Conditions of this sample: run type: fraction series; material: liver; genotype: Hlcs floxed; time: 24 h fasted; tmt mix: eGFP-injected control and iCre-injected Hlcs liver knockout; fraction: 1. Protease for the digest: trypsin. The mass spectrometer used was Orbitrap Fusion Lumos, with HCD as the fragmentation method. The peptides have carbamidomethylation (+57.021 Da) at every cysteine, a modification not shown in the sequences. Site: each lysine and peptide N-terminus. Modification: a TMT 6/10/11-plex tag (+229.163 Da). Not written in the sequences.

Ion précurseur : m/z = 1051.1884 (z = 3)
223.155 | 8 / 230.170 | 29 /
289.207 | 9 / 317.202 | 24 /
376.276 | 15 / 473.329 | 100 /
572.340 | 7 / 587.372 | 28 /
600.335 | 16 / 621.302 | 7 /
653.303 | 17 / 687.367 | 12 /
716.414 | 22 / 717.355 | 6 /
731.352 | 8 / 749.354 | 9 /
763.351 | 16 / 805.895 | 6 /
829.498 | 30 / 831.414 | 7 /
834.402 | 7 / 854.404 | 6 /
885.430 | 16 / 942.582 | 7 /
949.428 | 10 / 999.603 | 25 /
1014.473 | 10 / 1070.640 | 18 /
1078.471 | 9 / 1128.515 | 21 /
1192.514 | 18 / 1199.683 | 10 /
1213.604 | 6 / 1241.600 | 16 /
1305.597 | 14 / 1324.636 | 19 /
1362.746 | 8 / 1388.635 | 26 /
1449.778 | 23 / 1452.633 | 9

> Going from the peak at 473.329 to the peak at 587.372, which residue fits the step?
Delta = 114.043; match: asparagine (N) (residue mass 114.043).

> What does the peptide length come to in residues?
A total of 23 residues.

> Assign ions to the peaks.
376.28,y1 +K
473.33,y2 +P
587.37,y3 +N
716.41,y4 +E
829.50,y5 +L
942.58,y6 +I
999.60,y7 +G
1070.64,y8 +A
1199.68,y9 +E
1362.75,y10 +Y
1449.78,y11 +S
317.20,b1 +S
600.34,b3 +PW
687.37,b4 +S
834.40,b5 +M(+15.99)
949.43,b6 +D
1078.47,b7 +E
1192.51,b8 +N
1305.60,b9 +L
1452.63,b10 +M(+15.99)
1388.64,b22^2
885.43,b6-CH4SO
1014.47,b7-CH4SO
1128.52,b8-CH4SO
1241.60,b9-CH4SO
289.21,a1
572.34,a3
230.17,tag ion

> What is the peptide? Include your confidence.
SPWSM(+15.99)DENLM(+15.99)HISYEAGILENPK (0.99)

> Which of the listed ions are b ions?
b1, b3, b4, b5, b6, b7, b8, b9, b10 and b22.